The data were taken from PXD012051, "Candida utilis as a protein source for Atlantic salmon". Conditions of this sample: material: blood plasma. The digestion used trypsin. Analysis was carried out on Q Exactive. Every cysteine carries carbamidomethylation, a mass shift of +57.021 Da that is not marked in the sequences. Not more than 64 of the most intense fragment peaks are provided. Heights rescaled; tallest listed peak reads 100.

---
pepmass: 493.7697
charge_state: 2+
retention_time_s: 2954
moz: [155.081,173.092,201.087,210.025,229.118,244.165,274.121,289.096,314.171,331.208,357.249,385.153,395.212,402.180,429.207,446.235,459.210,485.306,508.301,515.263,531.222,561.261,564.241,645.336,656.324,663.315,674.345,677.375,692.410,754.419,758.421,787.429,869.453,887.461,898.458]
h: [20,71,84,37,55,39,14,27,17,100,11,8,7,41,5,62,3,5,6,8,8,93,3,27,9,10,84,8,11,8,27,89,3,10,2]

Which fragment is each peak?
* 244.165 = y2 +PK
* 357.249 = y3 +L
* 485.306 = y4 +Q
* 645.336 = y5 +C
* 758.421 = y6 +I
* 887.461 = y7 +E
* 229.118 = b2 +VE
* 869.453 = y7-H2O

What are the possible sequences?
VEICQLPK
Estimated probability: 99%